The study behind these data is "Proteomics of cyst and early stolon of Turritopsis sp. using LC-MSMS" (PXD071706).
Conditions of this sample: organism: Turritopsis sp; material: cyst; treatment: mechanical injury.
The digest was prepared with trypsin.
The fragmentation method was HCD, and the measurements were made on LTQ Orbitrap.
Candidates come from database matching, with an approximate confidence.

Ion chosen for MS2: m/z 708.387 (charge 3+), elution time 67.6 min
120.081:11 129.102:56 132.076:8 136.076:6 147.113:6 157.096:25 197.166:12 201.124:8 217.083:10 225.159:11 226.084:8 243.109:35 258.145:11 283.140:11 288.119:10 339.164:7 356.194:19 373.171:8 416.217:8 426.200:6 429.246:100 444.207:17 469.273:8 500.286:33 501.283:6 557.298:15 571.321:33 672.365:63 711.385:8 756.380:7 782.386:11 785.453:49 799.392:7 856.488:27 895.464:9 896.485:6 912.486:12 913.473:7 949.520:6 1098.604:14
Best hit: GVTDAINQLLNQALTAAPGQK (0.99)
PTMs: none | Share of listed intensity explained: 83% | Bond coverage: 15 of 20 | Residues whose order the peaks leave open: G1-V2, N7-Q8, N11-Q12, P18-Q20
Assignments:
a2: 129.102
y1: 147.113
b2: 157.096
internal-VT: 201.124
internal-TD: 217.083
internal-NQ: 243.109
b3: 258.145
internal-PGQ: 283.140
internal-TDA: 288.119
internal-INQ: 356.194
b4: 373.171
a5: 416.217
b5-H2O: 426.200
y4: 429.246
b5: 444.207
y5: 500.286
b6: 557.298
y6: 571.321
y7: 672.365
y8: 785.453
b8: 799.392
y9: 856.488
b9-NH3: 895.464
b9: 912.486
y11: 1098.604